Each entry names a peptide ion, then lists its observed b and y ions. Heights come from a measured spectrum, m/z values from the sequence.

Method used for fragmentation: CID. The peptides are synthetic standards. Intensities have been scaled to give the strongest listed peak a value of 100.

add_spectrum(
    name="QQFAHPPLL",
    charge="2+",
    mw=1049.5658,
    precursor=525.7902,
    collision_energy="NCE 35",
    ms2=[(245.186, 5, "y2"), (257.124, 9, "b2"), (324.197, 1, "y6^2"), (342.239, 8, "y3"), (355.174, 2, "b6^2"), (397.732, 20, "y7^2"), (403.701, 6, "b7^2"), (404.193, 8, "b3"), (439.292, 100, "y4"), (460.243, 89, "b8^2"), (461.761, 4, "y8^2"), (475.230, 5, "b4"), (576.350, 54, "y5"), (612.289, 22, "b5"), (647.388, 29, "y6"), (709.342, 1, "b6"), (794.456, 48, "y7"), (806.394, 4, "b7"), (919.478, 9, "b8"), (922.515, 1, "y8")]
)

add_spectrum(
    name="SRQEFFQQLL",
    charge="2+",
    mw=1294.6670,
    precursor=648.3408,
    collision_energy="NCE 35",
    ms2=[(244.140, 1, "b2"), (245.186, 4, "y2"), (372.199, 1, "b3"), (373.245, 4, "y3"), (398.193, 1, "b6^2"), (462.222, 1, "b7^2"), (501.242, 15, "b4"), (501.303, 15, "y4"), (526.251, 16, "b8^2"), (582.793, 100, "b9^2"), (648.310, 1, "b5"), (648.372, 1, "y5"), (795.378, 12, "b6"), (795.440, 12, "y6"), (923.437, 10, "b7"), (924.483, 4, "y7"), (1051.496, 11, "b8"), (1052.541, 5, "y8"), (1164.580, 1, "b9")]
)

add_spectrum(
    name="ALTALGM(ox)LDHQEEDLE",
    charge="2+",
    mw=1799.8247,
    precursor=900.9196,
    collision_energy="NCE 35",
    ms2=[(261.145, 2, "y2"), (286.176, 2, "b3"), (357.213, 6, "b4"), (376.171, 3, "y3"), (470.297, 13, "b5"), (505.214, 4, "y4"), (520.266, 1, "b10^2"), (527.319, 5, "b6"), (564.246, 2, "y9^2"), (584.295, 2, "b11^2"), (634.257, 4, "y5"), (637.764, 3, "y10^2"), (648.816, 6, "b12^2"), (666.275, 2, "y11^2"), (674.354, 12, "b7"), (713.338, 11, "b13^2"), (758.335, 16, "y13^2"), (762.315, 52, "y6"), (770.851, 99, "b14^2"), (787.438, 33, "b8"), (808.859, 38, "y14^2"), (827.393, 100, "b15^2"), (865.401, 6, "y15^2"), (899.374, 1, "y7"), (1014.401, 74, "y8"), (1039.524, 13, "b10"), (1127.485, 29, "y9"), (1167.583, 6, "b11"), (1274.521, 12, "y10"), (1296.625, 17, "b12"), (1331.542, 64, "y11"), (1425.668, 16, "b13"), (1444.626, 13, "y12"), (1515.663, 5, "y13"), (1540.695, 11, "b14"), (1616.711, 1, "y14"), (1653.779, 1, "b15")]
)

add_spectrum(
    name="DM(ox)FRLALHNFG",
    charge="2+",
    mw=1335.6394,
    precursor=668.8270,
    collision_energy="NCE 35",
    ms2=[(223.108, 2, "y2"), (263.070, 2, "b2"), (294.150, 1, "y5^2"), (337.151, 6, "y3"), (340.165, 1, "b5^2"), (375.684, 1, "b6^2"), (386.211, 1, "y7^2"), (410.138, 1, "b3"), (432.226, 1, "b7^2"), (464.262, 1, "y8^2"), (474.210, 23, "y4"), (500.755, 42, "b8^2"), (557.777, 100, "b9^2"), (566.239, 7, "b4"), (587.294, 12, "y5"), (611.313, 21, "y10^2"), (631.311, 47, "b10^2"), (658.331, 3, "y6"), (679.323, 4, "b5"), (750.360, 18, "b6"), (771.415, 5, "y7"), (863.444, 64, "b7"), (927.516, 2, "y8"), (1000.503, 30, "b8"), (1074.584, 2, "y9"), (1114.546, 1, "b9"), (1221.620, 1, "y10")]
)

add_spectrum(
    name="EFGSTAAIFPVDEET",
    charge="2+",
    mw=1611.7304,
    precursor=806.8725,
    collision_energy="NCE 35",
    ms2=[(249.108, 1, "y2"), (334.140, 1, "b3"), (378.151, 1, "y3"), (421.172, 1, "b4"), (493.178, 1, "y4"), (522.219, 1, "b5"), (592.246, 1, "y5"), (593.257, 3, "b6"), (664.294, 3, "b7"), (689.299, 49, "y6"), (777.378, 81, "b8"), (836.367, 100, "y7"), (924.446, 42, "b9"), (949.451, 4, "y8"), (1020.488, 5, "y9"), (1021.499, 2, "b10"), (1091.526, 1, "y10"), (1120.567, 4, "b11"), (1192.573, 1, "y11"), (1235.594, 1, "b12"), (1279.605, 1, "y12"), (1336.627, 1, "y13"), (1364.637, 1, "b13"), (1483.695, 1, "y14"), (1493.679, 1, "b14")]
)

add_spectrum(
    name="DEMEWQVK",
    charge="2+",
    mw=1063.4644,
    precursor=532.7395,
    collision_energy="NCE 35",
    ms2=[(245.077, 45, "b2"), (246.181, 10, "y2"), (345.184, 1, "y5^2"), (374.240, 12, "y3"), (376.117, 13, "b3"), (410.705, 16, "y6^2"), (475.226, 1, "y7^2"), (505.160, 27, "b4"), (560.319, 46, "y4"), (689.362, 48, "y5"), (691.239, 9, "b5"), (819.298, 8, "b6"), (820.402, 100, "y6"), (918.366, 28, "b7"), (949.445, 1, "y7")]
)

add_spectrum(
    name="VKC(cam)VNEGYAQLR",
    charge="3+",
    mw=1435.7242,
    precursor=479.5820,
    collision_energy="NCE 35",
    ms2=[(175.119, 5, "y1"), (208.634, 2, "y3^2"), (228.171, 8, "b2"), (244.138, 16, "b4^2"), (244.153, 16, "y4^2"), (288.203, 21, "y2"), (301.160, 3, "b5^2"), (325.685, 12, "y5^2"), (354.195, 9, "y6^2"), (365.681, 9, "b6^2"), (388.201, 4, "b3"), (394.192, 25, "b7^2"), (416.262, 45, "y3"), (418.717, 6, "y7^2"), (487.270, 100, "b4"), (487.299, 100, "y4"), (511.242, 11, "b9^2"), (525.272, 1, "y9^2"), (575.271, 12, "b10^2"), (601.313, 5, "b5"), (605.288, 33, "y10^2"), (631.814, 5, "b11^2"), (650.362, 35, "y5"), (669.335, 10, "y11^2"), (707.383, 28, "y6"), (730.355, 10, "b6"), (787.377, 12, "b7"), (836.426, 2, "y7"), (950.440, 6, "b8"), (950.469, 6, "y8"), (1021.477, 1, "b9")]
)

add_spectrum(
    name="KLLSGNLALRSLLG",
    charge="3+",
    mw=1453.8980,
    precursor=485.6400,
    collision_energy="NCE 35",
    ms2=[(189.123, 11, "y2"), (242.186, 1, "b2"), (250.166, 1, "b5^2"), (273.174, 1, "y5^2"), (302.207, 1, "y3"), (307.187, 1, "b6^2"), (329.716, 3, "y6^2"), (355.270, 3, "b3"), (363.729, 7, "b7^2"), (365.235, 4, "y7^2"), (389.239, 3, "y4"), (399.248, 21, "b8^2"), (421.777, 1, "y8^2"), (442.302, 1, "b4"), (455.790, 5, "b9^2"), (499.324, 1, "b5"), (507.309, 1, "y10^2"), (533.840, 13, "b10^2"), (545.341, 6, "y5"), (550.825, 1, "y11^2"), (577.356, 4, "b11^2"), (607.367, 1, "y12^2"), (613.367, 4, "b6"), (633.898, 100, "b12^2"), (658.425, 24, "y6"), (663.909, 1, "y13^2"), (690.440, 76, "b13^2"), (726.451, 7, "b7"), (729.462, 8, "y7"), (797.488, 3, "b8"), (842.546, 1, "y8"), (910.572, 1, "b9")]
)

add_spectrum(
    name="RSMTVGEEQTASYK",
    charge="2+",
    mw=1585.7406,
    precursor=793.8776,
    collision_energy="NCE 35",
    ms2=[(244.140, 1, "b2"), (310.176, 23, "y2"), (375.181, 5, "b3"), (381.184, 1, "b7^2"), (397.208, 37, "y3"), (445.705, 2, "b8^2"), (468.245, 21, "y4"), (476.229, 10, "b4"), (478.222, 2, "y8^2"), (556.267, 2, "y10^2"), (560.259, 15, "b10^2"), (569.293, 22, "y5"), (575.297, 36, "b5"), (595.777, 2, "b11^2"), (606.791, 3, "y11^2"), (632.318, 10, "b6"), (639.293, 8, "b12^2"), (672.311, 2, "y12^2"), (697.352, 25, "y6"), (715.827, 3, "y13^2"), (720.825, 3, "b13^2"), (761.361, 100, "b7"), (826.394, 24, "y7"), (890.404, 46, "b8"), (955.437, 7, "y8"), (1012.458, 22, "y9"), (1018.462, 41, "b9"), (1111.527, 8, "y10"), (1119.510, 21, "b10"), (1190.547, 66, "b11"), (1212.574, 5, "y11"), (1277.579, 56, "b12"), (1343.615, 3, "y12"), (1430.647, 8, "y13"), (1440.642, 37, "b13")]
)

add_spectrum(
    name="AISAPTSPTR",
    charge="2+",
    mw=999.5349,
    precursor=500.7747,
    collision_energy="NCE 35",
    ms2=[(175.119, 1, "y1"), (185.128, 15, "b2"), (272.160, 7, "b3"), (276.167, 1, "y2"), (281.153, 1, "y5^2"), (329.680, 21, "y6^2"), (343.198, 17, "b4"), (373.219, 5, "y3"), (408.714, 13, "y8^2"), (440.250, 1, "b5"), (460.251, 3, "y4"), (541.298, 1, "b6"), (561.299, 3, "y5"), (628.330, 3, "b7"), (658.352, 100, "y6"), (725.383, 1, "b8"), (729.389, 11, "y7"), (816.421, 72, "y8"), (826.430, 1, "b9"), (929.505, 1, "y9")]
)

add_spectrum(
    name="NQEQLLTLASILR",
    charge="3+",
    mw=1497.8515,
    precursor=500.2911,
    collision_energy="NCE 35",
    ms2=[(175.119, 25, "y1"), (201.147, 16, "y3^2"), (243.109, 19, "b2"), (280.182, 4, "y5^2"), (288.203, 18, "y2"), (336.724, 40, "y6^2"), (372.151, 73, "b3"), (387.248, 53, "y7^2"), (401.287, 15, "y3"), (443.790, 47, "y8^2"), (488.319, 50, "y4"), (559.356, 26, "y5"), (564.361, 22, "y10^2"), (613.294, 14, "b5"), (628.882, 100, "y11^2"), (672.440, 13, "y6"), (726.378, 3, "b6"), (773.488, 57, "y7"), (827.426, 3, "b7"), (886.572, 12, "y8"), (940.510, 1, "b8"), (999.656, 2, "y9")]
)

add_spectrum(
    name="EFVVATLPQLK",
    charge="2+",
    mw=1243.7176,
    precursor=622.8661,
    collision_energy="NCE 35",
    ms2=[(260.197, 1, "y2"), (277.118, 12, "b2"), (350.224, 1, "y6^2"), (376.187, 20, "b3"), (385.742, 1, "y7^2"), (388.255, 1, "y3"), (435.276, 2, "y8^2"), (475.255, 17, "b4"), (485.308, 100, "y4"), (546.292, 20, "b5"), (558.345, 1, "y10^2"), (598.392, 40, "y5"), (647.340, 10, "b6"), (699.440, 61, "y6"), (760.424, 32, "b7"), (770.477, 75, "y7"), (857.477, 1, "b8"), (869.545, 49, "y8"), (968.614, 14, "y9"), (985.535, 1, "b9"), (1098.619, 6, "b10")]
)